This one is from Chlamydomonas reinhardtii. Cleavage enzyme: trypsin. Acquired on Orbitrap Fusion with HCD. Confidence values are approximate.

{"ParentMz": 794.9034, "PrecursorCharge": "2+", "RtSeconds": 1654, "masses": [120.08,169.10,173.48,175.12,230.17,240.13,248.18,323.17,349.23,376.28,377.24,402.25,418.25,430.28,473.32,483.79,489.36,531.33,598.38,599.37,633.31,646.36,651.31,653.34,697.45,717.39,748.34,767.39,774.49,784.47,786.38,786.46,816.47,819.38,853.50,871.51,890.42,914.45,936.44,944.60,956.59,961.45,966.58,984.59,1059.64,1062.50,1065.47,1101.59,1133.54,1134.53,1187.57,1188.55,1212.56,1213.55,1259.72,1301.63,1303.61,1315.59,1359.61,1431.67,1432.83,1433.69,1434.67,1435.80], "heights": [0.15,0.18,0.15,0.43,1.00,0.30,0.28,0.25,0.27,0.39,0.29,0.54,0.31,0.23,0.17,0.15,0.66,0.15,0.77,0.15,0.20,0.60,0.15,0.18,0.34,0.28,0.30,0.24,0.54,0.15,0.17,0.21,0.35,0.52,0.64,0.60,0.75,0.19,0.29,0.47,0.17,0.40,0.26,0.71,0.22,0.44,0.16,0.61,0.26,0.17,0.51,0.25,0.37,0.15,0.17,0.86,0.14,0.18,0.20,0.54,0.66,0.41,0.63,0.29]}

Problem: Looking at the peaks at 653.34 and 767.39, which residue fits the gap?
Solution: That is a gap of 114.05, so it matches asparagine (N) (residue mass 114.04).

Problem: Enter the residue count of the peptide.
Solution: Residue count: 11.

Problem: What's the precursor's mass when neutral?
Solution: The neutral mass is 1587.792 Da, from (m/z − 1.00728) × 2.

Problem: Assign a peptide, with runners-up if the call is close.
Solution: {"(+229.16)-FFENFTGDQVR": "99%"}

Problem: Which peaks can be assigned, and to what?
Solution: 230.17 = intact tag; 402.25 = y3; 1187.57 = b8; 175.12 = y1; 1212.56 = y10; 377.24 = b1; 936.44 = y8; 767.39 = b4; 914.45 = b5; 1315.59 = b9; 653.34 = b3; 786.38 = p-NH3^2; 120.08 = imm F

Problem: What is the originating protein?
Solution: Aldehyde dehydrogenase domain-containing protein (CHLRE_12g520350v5, A8J5Z8), residues 157 to 167.

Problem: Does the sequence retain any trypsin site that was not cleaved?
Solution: No missed sites.